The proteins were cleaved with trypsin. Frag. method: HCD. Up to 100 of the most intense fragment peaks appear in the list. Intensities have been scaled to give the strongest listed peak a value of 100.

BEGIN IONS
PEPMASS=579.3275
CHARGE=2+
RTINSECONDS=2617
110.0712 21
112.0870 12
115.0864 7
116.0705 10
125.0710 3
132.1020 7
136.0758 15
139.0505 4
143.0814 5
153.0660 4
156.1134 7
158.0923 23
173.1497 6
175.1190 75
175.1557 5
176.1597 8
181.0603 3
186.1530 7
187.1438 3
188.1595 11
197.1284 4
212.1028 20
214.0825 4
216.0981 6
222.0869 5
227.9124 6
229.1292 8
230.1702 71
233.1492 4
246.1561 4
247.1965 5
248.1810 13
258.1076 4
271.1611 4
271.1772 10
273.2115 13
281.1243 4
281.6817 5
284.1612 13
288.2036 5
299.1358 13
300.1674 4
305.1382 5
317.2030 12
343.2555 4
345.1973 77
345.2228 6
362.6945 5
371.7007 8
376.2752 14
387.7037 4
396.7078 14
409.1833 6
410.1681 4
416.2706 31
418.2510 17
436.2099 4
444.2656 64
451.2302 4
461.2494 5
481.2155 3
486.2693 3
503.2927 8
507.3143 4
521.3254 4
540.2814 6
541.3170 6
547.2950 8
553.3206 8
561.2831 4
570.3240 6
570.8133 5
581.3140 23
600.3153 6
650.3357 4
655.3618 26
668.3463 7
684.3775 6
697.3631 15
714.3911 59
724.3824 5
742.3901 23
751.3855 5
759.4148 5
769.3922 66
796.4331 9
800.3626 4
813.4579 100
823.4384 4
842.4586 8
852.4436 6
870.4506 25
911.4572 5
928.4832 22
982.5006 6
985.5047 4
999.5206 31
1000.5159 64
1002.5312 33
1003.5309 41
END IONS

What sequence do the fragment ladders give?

With a charge of 2+, the precursor at m/z 579.3275 amounts to 1156.640 Da as a neutral molecule.

Reading the y ions from the C-terminus, with water plus a proton (19.018) as the start:
y1 175.1190: +156.1012 = R
y2 288.2036: +113.0846 = L/I
y4 503.2927: +215.0891 = possibly N + T, or Q + S
y6 714.3911: +211.0984 = possibly N + P
y7 813.4579: +99.0668 = V
Between the last y ion and the whole peptide (MH+): 344.19 = D with the terminal +229.16

b fragments, read from the N-terminus, starting with one proton (1.007):
b1 345.1973: +344.1900 = D with the terminal +229.16
b2 444.2656: +99.0683 = V
b3 541.3170: +97.0514 = P
b4 655.3618: +114.0448 = N
b5 742.3901: +87.0283 = S
b6 870.4506: +128.0605 = Q
Between the last b ion and the whole peptide (MH+ - H2O): 269.19 = possibly L/I + R

Matched peptide: (tmt)-DVPNSQLR. Calculated mass: 1156.640 Da. The ladders do not distinguish L from I.

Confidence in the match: very strong, 99%
Assigned peaks:
- y7, 813.46
- b1, 345.20
- y1, 175.12
- tag ion, 230.17
- b2, 444.27
- y6, 714.39
- a2, 416.27
- b4, 655.36
- b6, 870.45
- b5, 742.39
- y1-NH3, 158.09
- internal PN, 212.10
- y6-NH3, 697.36
- internal PNS, 299.14
- imm(R-NH3), 112.09
- a1, 317.20
- y2-NH3, 271.18
- y7-NH3, 796.43
- a6, 842.46
- y4, 503.29
- y5-NH3, 600.32
- b3, 541.32
- precursor-H2O 2+, 570.32
- b6-H2O, 852.44
- internal SQ, 216.10
- internal PNSQL, 540.28
- y2, 288.20
- b5-H2O, 724.38
- precursor-NH3 2+, 570.81
- y5-H2O 2+, 300.17
- internal PNS-H2O, 281.12
- internal VP, 197.13
- y4-NH3, 486.27